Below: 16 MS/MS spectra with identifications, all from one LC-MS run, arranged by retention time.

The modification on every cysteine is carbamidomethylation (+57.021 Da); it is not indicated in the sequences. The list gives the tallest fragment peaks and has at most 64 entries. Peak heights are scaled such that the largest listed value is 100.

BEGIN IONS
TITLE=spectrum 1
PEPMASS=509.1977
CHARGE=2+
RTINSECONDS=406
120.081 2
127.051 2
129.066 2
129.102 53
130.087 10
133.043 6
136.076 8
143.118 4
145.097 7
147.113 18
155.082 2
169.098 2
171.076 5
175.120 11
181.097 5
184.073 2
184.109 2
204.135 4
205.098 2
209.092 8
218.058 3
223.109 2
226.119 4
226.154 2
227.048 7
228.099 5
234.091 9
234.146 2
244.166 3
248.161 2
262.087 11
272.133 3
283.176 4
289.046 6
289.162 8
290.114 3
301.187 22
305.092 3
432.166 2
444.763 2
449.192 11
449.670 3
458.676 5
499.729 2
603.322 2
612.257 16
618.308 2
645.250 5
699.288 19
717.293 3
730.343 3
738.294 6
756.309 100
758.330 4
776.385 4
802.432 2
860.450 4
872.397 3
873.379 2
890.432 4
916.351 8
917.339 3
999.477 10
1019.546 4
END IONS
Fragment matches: 175.120 is y1, 289.162 is y3, 449.192 is y4, 612.257 is y5, 699.288 is y6, 756.309 is y7, 916.351 is y8, 458.676 is y8^2, 262.087 is b2, 272.133 is y3-NH3, 432.166 is y4-NH3, 738.294 is y7-H2O, 449.670 is y8-H2O^2, 234.091 is a2, 218.058 is internal CG, 305.092 is internal CGS, 133.043 is immonium C(cam), 136.076 is immonium Y
ID: TCGSYCGGR, probability 99%
Formula: C38H60N14O15S2
Observed mass: 1016.381 Da

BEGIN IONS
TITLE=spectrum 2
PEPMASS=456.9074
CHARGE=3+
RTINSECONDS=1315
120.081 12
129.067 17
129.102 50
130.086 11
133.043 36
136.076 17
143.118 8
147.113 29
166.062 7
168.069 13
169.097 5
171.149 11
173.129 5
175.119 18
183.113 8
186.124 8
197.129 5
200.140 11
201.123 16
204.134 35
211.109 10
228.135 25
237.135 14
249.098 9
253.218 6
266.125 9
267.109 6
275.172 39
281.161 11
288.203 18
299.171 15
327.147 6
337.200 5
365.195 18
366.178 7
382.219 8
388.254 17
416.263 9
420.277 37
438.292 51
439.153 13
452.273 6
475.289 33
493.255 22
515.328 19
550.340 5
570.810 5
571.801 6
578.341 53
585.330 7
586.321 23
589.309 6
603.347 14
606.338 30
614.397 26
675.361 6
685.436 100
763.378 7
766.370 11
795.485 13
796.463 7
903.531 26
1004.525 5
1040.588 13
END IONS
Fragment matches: 147.113 is y1, 204.134 is y2, 275.172 is y3, 388.254 is y4, 475.289 is y5, 603.347 is y6, 763.378 is y7, 1004.525 is y9, 129.067 is b2, 228.135 is b3, 365.195 is b4, 493.255 is b5, 606.338 is b6, 766.370 is b7, 129.102 is y1-H2O, 130.086 is y1-NH3, 186.124 is y2-H2O, 585.330 is y6-H2O, 586.321 is y6-NH3, 589.309 is b6-NH3, 200.140 is a3, 337.200 is a4, 578.341 is a6, 133.043 is immonium C(cam)
ID: GAVHQLCQSLAGK, probability 99%
Formula: C57H97N19O18S
Observed mass: 1367.700 Da
Apparently also in the isolation window: VQAVVAVAR (2+, m/z 456.79): 175.119 is y1, 299.171 is b3, 416.263 is y4, 515.328 is y5, 614.397 is y6, 685.436 is y7

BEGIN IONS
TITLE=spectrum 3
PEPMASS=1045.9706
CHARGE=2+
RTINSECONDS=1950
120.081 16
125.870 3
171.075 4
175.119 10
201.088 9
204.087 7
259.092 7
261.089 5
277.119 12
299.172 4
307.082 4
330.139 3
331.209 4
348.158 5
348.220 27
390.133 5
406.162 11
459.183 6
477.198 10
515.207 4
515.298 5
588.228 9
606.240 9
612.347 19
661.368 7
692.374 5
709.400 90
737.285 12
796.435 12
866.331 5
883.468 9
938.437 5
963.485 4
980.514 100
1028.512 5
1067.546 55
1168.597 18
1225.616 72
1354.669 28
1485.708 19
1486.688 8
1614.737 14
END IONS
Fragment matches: 175.119 is y1, 331.209 is y3, 515.298 is y5, 612.347 is y6, 709.400 is y7, 796.435 is y8, 883.468 is y9, 980.514 is y10, 1067.546 is y11, 1168.597 is y12, 1225.616 is y13, 1354.669 is y14, 1485.708 is y15, 1614.737 is y16, 201.088 is b2, 348.158 is b3, 477.198 is b4, 606.240 is b5, 737.285 is b6, 866.331 is b7, 692.374 is y7-NH3, 963.485 is y10-NH3, 330.139 is b3-H2O, 459.183 is b4-H2O, 588.228 is b5-H2O, 259.092 is internal EE, 261.089 is internal EM, 277.119 is internal FE, 390.133 is internal EEM, 406.162 is internal FEE, 120.081 is immonium F
ID: EAFEEMEGTSPSSPPPSGVR, probability 99%
Formula: C88H135N23O34S
Observed mass: 2089.927 Da

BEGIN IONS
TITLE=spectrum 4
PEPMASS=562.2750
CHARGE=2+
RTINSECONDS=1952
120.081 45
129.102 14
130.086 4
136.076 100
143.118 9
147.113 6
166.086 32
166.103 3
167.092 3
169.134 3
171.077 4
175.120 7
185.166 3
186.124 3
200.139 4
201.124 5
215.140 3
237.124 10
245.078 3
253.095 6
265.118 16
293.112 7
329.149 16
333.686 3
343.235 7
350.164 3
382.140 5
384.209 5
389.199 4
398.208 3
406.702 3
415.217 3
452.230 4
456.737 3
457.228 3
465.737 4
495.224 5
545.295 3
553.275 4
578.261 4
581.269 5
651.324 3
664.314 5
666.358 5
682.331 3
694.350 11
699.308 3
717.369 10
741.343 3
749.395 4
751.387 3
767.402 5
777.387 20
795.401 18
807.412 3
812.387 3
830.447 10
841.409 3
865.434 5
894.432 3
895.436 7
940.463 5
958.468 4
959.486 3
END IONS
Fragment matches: 166.086 is y1, 329.149 is y2, 200.139 is b2, 452.230 is b4, 581.269 is b5, 694.350 is b6, 795.401 is b7, 398.208 is b7^2, 958.468 is b8, 777.387 is b7-H2O, 389.199 is b7-H2O^2, 940.463 is b8-H2O, 666.358 is a6, 767.402 is a7, 553.275 is parent-H2O^2, 215.140 is internal LT, 237.124 is internal TY-CO, 245.078 is internal DE, 253.095 is internal HD, 265.118 is internal TY, 495.224 is internal HDEL, 120.081 is immonium F, 136.076 is immonium Y
ID: AKHDELTYF, probability 99%
Formula: C52H74N12O16
Observed mass: 1122.535 Da

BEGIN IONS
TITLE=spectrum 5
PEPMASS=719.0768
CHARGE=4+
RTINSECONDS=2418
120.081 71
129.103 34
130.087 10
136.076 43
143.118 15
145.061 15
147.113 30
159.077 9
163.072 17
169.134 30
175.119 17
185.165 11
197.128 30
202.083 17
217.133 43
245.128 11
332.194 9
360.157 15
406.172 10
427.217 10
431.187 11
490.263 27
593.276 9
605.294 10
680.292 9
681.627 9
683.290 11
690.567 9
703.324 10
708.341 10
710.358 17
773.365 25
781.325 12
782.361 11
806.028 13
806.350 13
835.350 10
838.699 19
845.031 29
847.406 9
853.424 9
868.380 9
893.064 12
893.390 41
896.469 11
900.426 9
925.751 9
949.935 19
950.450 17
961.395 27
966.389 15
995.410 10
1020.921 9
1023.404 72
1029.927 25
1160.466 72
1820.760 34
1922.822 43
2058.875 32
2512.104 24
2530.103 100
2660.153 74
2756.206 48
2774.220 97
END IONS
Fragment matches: 147.113 is y1, 332.194 is y3, 490.263 is y5, 605.294 is y6, 835.350 is y8, 966.389 is y9, 1023.404 is y10, 1160.466 is y11, 680.292 is y13^2, 781.325 is y15^2, 1820.760 is y18, 961.395 is y19^2, 2058.875 is y20, 1029.927 is y20^2, 2530.103 is y25, 893.064 is y26^3, 2774.220 is y27, 197.128 is b2, 129.103 is y1-H2O, 130.087 is y1-NH3, 1020.921 is y20-H2O^2, 2512.104 is y25-H2O, 2660.153 is y26-NH3, 2756.206 is y27-H2O, 169.134 is a2, 159.077 is internal GT, 217.133 is internal PF-CO, 245.128 is internal PF, 360.157 is internal PFD, 120.081 is immonium F
ID: VPFDAATLHTSTAMAAQHGMDDDGTGQK, probability 99%
Formula: C119H185N35O44S2
Observed mass: 2872.278 Da

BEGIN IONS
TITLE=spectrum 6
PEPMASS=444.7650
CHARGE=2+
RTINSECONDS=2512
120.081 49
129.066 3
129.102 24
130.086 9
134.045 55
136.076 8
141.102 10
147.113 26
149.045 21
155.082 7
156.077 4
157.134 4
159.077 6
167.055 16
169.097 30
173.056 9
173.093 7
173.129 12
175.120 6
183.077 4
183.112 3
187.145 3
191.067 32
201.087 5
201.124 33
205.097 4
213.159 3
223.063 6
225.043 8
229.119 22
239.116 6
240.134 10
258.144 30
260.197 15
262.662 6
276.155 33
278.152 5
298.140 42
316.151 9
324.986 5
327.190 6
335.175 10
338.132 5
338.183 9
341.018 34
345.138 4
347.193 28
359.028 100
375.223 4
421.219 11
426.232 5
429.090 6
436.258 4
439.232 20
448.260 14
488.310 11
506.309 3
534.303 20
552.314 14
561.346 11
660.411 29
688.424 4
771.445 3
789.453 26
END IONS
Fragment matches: 147.113 is y1, 278.152 is y2, 335.175 is y3, 448.260 is y4, 561.346 is y5, 660.411 is y6, 789.453 is y7, 229.119 is b2, 129.102 is y1-H2O, 130.086 is y1-NH3, 771.445 is y7-H2O, 201.124 is a2
ID: VEVLLGMK, probability 99%
Formula: C40H73N9O11S
Observed mass: 887.515 Da

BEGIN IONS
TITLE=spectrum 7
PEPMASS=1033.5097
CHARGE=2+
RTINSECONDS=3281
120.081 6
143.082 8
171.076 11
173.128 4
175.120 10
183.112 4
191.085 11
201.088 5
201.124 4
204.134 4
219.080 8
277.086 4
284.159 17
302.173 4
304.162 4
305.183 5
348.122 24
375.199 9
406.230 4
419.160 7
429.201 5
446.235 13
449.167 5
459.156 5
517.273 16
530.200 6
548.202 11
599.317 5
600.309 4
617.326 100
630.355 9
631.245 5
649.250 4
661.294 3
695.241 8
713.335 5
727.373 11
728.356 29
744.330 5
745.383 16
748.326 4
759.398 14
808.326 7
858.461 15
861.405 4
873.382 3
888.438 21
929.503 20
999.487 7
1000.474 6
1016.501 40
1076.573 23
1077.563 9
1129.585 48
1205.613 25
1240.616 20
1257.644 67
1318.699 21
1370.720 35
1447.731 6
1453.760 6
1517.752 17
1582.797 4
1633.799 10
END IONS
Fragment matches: 204.134 is y2, 305.183 is y3, 406.230 is y4, 617.326 is y6, 745.383 is y7, 858.461 is y8, 929.503 is y9, 1076.573 is y10, 1205.613 is y11, 1318.699 is y12, 1447.731 is y13, 1633.799 is y15, 201.124 is b2, 302.173 is b3, 748.326 is b7, 861.405 is b8, 599.317 is y6-H2O, 727.373 is y7-H2O, 728.356 is y7-NH3, 183.112 is b2-H2O, 284.159 is b3-H2O, 173.128 is a2, 201.088 is internal AE, 348.122 is internal TMD, 419.160 is internal TMDA, 429.201 is internal DAEL, 449.167 is internal TTMD, 120.081 is immonium F
ID: VTTMDAELEFAIQPNTTGK, probability 99%
Formula: C89H144N22O32S
Observed mass: 2065.005 Da

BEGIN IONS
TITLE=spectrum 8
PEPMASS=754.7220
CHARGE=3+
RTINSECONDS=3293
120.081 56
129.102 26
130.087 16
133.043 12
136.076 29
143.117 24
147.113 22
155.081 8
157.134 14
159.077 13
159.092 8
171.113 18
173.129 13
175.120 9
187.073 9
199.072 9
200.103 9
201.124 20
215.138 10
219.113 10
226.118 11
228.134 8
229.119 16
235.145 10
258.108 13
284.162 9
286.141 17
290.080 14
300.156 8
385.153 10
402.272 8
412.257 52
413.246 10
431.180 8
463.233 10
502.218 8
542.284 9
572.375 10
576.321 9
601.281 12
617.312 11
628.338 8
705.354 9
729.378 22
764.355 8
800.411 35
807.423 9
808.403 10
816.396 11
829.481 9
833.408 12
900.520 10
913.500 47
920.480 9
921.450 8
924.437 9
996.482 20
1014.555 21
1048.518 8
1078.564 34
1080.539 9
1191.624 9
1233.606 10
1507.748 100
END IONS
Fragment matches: 147.113 is y1, 412.257 is y4, 628.338 is y6, 729.378 is y7, 800.411 is y8, 913.500 is y9, 431.180 is b4, 502.218 is b5, 601.281 is b6, 764.355 is b7, 129.102 is y1-H2O, 130.087 is y1-NH3, 201.124 is y2-NH3, 286.141 is internal DAV, 300.156 is internal IDA, 136.076 is immonium Y
ID: SDIDAVYVTTNGIIATSEPPAK, probability 90%
Formula: C99H160N24O36
Observed mass: 2261.144 Da

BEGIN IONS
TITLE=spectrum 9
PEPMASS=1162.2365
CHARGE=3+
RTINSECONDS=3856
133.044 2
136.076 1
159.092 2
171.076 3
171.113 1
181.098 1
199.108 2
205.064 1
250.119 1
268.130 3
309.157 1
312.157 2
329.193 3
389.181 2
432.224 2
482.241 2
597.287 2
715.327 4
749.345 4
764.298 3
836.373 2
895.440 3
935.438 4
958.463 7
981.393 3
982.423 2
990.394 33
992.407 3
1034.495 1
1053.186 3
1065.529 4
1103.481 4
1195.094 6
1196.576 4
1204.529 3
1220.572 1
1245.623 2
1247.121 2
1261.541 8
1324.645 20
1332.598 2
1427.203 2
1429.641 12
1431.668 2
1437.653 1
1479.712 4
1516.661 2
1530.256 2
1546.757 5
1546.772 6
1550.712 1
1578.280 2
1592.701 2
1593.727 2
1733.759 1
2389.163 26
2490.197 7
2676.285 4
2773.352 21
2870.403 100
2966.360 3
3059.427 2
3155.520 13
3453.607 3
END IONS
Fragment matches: 329.193 is y3, 895.440 is y8, 1324.645 is y12, 2389.163 is y23, 1195.094 is y23^2, 2490.197 is y24, 1245.623 is y24^2, 2676.285 is y25, 2773.352 is y26, 2870.403 is y27, 3155.520 is y30, 1578.280 is y30^2, 1427.203 is y27-NH3^2, 312.157 is b3-H2O, 597.287 is b6-H2O, 1546.772 is b15-H2O, 958.463 is b19-NH3^2, 171.113 is internal PT-CO, 181.098 is internal PT-H2O, 199.108 is internal PT, 482.241 is internal PPWT, 159.092 is immonium W
ID: ESLPTSPPWTPGASRPPSSLDGWVSPGPWEPGR, probability 90%
Formula: C158H230N42O48
Observed mass: 3483.688 Da

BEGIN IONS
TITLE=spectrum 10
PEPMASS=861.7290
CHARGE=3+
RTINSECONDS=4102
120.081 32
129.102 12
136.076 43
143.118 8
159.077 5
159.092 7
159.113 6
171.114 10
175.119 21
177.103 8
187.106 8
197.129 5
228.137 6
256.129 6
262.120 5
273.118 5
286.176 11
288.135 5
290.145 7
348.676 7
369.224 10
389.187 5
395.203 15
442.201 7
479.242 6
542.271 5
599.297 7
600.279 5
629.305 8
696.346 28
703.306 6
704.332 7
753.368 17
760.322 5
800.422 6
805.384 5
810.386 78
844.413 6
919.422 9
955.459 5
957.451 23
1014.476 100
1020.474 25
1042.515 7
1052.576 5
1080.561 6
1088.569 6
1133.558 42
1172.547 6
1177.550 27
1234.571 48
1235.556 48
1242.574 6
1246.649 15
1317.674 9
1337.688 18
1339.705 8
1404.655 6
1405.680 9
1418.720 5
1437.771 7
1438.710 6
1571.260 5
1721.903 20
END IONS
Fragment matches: 175.119 is y1, 395.203 is y3, 542.271 is y4, 599.297 is y5, 696.346 is y6, 348.676 is y6^2, 753.368 is y7, 810.386 is y8, 957.451 is y9, 1014.476 is y10, 1177.550 is y11, 1234.571 is y12, 1404.655 is y14, 703.306 is b7, 760.322 is b8, 159.077 is a2, 143.118 is internal GL-CO, 171.114 is internal GL, 262.120 is internal GFG, 273.118 is internal GAGS, 120.081 is immonium F, 136.076 is immonium Y
ID: ADSCVGLGFGAGSGIGYGFGGPGFGYR, probability 99%
Formula: C116H163N31O35S
Observed mass: 2582.165 Da

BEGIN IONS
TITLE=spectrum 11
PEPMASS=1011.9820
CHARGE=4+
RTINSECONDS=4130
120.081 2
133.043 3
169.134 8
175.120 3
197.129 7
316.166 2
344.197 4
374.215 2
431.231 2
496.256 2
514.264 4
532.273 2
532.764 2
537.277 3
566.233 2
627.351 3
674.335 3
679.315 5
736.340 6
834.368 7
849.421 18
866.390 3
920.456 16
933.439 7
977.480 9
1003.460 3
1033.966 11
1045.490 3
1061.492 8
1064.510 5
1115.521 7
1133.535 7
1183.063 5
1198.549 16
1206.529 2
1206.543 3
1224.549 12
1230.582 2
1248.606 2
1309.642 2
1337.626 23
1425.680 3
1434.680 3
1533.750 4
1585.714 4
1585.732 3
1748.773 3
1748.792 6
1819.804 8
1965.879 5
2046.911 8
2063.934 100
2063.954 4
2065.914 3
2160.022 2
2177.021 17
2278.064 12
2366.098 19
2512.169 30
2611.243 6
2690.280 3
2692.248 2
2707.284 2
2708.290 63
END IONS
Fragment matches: 175.120 is y1, 374.215 is y3, 537.277 is y4, 674.335 is y5, 834.368 is y6, 933.439 is y7, 1061.492 is y8, 1198.549 is y9, 1425.680 is y11, 1585.714 is y12, 1748.773 is y13, 1819.804 is y14, 2063.934 is y16, 2177.021 is y17, 2278.064 is y18, 1183.063 is y19^2, 2512.169 is y20, 2611.243 is y21, 2708.290 is y22, 566.233 is b5, 679.315 is b6, 736.340 is b7, 849.421 is b8, 920.456 is b9, 977.480 is b10, 1064.510 is b11, 532.764 is b11^2, 1224.549 is b12, 1337.626 is b13, 1434.680 is b14, 1533.750 is b15, 2046.911 is y16-NH3, 2690.280 is y22-H2O, 1206.529 is b12-H2O, 169.134 is internal PV-CO, 197.129 is internal PV, 316.166 is internal PFA, 344.197 is internal PVF, 431.231 is internal PVFS, 532.273 is internal PVFST, 120.081 is immonium F, 133.043 is immonium C(cam)
ID: AHNQDLGLAGSCLPVFSTLPFAYCNIHQVCHYAQR, probability 98%
Formula: C178H266N52O51S3
Observed mass: 4043.899 Da

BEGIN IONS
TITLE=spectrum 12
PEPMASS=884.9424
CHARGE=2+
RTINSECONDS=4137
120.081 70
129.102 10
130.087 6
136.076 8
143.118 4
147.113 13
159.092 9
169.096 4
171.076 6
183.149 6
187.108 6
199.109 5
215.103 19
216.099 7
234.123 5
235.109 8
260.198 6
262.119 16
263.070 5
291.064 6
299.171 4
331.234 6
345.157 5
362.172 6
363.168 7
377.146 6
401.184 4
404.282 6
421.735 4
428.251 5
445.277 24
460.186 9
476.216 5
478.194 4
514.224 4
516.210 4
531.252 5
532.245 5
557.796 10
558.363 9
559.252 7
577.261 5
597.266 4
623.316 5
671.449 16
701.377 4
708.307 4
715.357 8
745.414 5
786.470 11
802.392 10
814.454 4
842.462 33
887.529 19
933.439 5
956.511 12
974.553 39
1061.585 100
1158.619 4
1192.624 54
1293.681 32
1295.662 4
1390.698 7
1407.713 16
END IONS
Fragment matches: 147.113 is y1, 260.198 is y2, 331.234 is y3, 445.277 is y4, 558.363 is y5, 671.449 is y6, 786.470 is y7, 887.529 is y8, 974.553 is y9, 1061.585 is y10, 1192.624 is y11, 1293.681 is y12, 1407.713 is y13, 215.103 is b2, 362.172 is b3, 476.216 is b4, 577.261 is b5, 708.307 is b6, 129.102 is y1-H2O, 130.087 is y1-NH3, 428.251 is y4-NH3, 1390.698 is y13-NH3, 559.252 is b5-H2O, 187.108 is a2, 216.099 is internal NT, 234.123 is internal FN-CO, 262.119 is internal FN, 299.171 is internal LNA, 345.157 is internal FNT-H2O, 363.168 is internal FNT, 377.146 is internal DFN, 478.194 is internal DFNT, 120.081 is immonium F
ID: VDFNTMSSTDLLNALK, probability 99%
Formula: C76H125N19O27S
Observed mass: 1767.870 Da

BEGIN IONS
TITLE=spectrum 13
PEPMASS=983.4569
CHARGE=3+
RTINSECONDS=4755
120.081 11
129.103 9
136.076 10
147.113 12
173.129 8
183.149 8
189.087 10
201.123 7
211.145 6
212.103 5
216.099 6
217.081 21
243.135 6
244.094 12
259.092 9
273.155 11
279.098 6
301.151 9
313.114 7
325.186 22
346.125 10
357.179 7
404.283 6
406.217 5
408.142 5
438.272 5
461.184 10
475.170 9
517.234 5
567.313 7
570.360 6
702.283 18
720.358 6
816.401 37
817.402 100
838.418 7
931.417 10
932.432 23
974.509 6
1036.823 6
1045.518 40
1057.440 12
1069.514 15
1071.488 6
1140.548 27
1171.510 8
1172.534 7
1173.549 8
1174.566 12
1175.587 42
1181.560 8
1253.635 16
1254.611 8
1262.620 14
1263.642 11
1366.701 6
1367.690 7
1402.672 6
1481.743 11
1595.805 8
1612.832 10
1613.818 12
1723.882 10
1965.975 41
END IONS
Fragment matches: 147.113 is y1, 570.360 is y5, 1069.514 is y9, 1140.548 is y10, 1253.635 is y11, 1366.701 is y12, 1481.743 is y13, 1723.882 is y15, 217.081 is b2, 346.125 is b3, 475.170 is b4, 129.103 is y1-H2O, 1172.534 is y20-NH3^2, 189.087 is a2, 325.186 is internal PNI, 408.142 is internal EDY, 136.076 is immonium Y
ID: SEEELEDYMVEIDILASCDHPNIVK, probability 90%
Formula: C126H198N30O47S2
Observed mass: 2947.349 Da

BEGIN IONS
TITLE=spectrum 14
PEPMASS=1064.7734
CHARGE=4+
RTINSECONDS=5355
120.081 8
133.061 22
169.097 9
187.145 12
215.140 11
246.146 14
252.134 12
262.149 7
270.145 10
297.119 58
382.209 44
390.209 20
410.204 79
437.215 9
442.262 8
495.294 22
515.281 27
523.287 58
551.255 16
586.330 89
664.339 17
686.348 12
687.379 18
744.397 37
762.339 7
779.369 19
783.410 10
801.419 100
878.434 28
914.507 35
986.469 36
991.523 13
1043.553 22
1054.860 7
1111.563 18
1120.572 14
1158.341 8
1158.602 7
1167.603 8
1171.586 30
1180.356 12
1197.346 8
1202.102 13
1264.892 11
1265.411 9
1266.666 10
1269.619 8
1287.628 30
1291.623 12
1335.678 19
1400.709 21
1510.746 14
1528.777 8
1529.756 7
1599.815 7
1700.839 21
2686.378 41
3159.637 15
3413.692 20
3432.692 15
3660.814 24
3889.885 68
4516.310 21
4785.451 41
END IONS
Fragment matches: 262.149 is y2, 390.209 is y3, 586.330 is y5, 687.379 is y6, 744.397 is y7, 801.419 is y8, 914.507 is y9, 1043.553 is y10, 1287.628 is y12, 1400.709 is y13, 1528.777 is y14, 1599.815 is y15, 1700.839 is y16, 297.119 is b3, 410.204 is b4, 523.287 is b5, 686.348 is b6, 986.469 is b8, 783.410 is y8-H2O, 1269.619 is y12-H2O, 1510.746 is y14-H2O, 382.209 is a4, 495.294 is a5, 187.145 is internal LT-CO, 215.140 is internal LT
ID: (pyro)-QGQIIYNWQGAQSTQDEVAASAILTAQLDEELGGTPVQSR, probability 90%
Formula: C183H287N51O66
Observed mass: 4255.064 Da

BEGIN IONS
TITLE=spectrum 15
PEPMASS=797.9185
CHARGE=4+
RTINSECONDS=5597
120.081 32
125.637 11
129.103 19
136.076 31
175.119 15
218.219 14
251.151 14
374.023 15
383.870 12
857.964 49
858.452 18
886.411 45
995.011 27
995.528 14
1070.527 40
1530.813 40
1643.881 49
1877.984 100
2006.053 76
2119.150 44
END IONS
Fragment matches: 175.119 is y1, 1530.813 is y14, 1643.881 is y15, 857.964 is y16^2, 1877.984 is y17, 2006.053 is y18, 2119.150 is y19, 251.151 is b2, 886.411 is b9, 1070.527 is b11, 995.011 is y18-NH3^2, 120.081 is immonium F, 136.076 is immonium Y
ID: HLSTGTMTGLAIQYALNIAFSEAEGARPLR, probability 90%
Formula: C140H226N40O43S
Observed mass: 3187.645 Da

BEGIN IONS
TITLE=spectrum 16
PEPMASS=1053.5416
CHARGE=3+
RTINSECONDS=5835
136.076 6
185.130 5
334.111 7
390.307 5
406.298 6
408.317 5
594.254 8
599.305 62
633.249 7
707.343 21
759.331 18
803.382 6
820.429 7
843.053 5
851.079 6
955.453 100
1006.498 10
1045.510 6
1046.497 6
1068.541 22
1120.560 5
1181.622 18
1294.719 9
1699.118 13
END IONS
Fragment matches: 599.305 is y5, 759.331 is y6, 955.453 is y8, 1068.541 is y9, 1181.622 is y10, 1294.719 is y11, 185.130 is b2, 707.343 is b6, 820.429 is b7, 1006.498 is b9, 136.076 is immonium Y
ID: ALIDMYIEGIADLGEM(ox)ILLLPVCPPEEK, probability 90%
Formula: C142H232N30O44S3
Observed mass: 3157.603 Da

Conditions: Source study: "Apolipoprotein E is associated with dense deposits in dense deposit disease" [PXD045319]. The sample is from Homo sapiens. Experimental condition: material: laser-microdissected glomeruli (FFPE kidney biopsy). Protease for the digest: trypsin.